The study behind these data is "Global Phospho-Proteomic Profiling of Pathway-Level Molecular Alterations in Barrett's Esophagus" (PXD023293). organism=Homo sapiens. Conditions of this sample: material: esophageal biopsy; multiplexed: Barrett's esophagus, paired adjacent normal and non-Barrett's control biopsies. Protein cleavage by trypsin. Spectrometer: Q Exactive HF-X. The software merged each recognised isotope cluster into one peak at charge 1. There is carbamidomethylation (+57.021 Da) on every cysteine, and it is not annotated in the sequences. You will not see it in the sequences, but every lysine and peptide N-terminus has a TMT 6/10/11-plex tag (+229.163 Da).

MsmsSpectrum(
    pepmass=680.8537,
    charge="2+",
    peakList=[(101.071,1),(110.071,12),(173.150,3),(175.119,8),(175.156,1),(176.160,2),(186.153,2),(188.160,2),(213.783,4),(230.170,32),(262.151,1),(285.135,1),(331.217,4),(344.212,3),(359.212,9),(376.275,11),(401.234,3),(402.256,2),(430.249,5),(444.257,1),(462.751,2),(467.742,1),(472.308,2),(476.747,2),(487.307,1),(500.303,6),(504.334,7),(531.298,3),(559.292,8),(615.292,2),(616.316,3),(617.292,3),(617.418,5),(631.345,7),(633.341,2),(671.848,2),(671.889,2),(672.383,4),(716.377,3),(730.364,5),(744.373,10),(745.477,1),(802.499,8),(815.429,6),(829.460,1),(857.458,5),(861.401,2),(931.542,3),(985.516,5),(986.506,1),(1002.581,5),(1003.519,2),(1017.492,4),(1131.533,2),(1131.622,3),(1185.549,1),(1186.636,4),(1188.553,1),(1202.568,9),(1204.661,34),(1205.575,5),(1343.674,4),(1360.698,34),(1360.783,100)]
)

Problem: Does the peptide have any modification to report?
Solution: Nope.

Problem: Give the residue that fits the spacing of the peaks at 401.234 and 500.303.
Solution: Spacing 99.069 -> valine (V), residue mass 99.068.

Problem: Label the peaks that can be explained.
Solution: 175.119 (y1 +R), 262.151 (y2 +S), 730.364 (y6), 861.401 (y7 +M), 1017.492 (y9 +GV), 344.212 (b1 +N), 401.234 (b2 +G), 500.303 (b3 +V), 631.345 (b4 +M), 815.429 (b6 +PS), 476.747 (b7^2+ +H), 467.742 (b7-H2O^2+), 472.308 (a3), 671.848 (prec-H2O^2+), 1360.698 (prec), 110.071 (imm. H), 230.170 (whole tag)

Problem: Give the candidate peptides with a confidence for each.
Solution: NGVMPSHFSR
Conf.: 0.99
Other candidates: n/a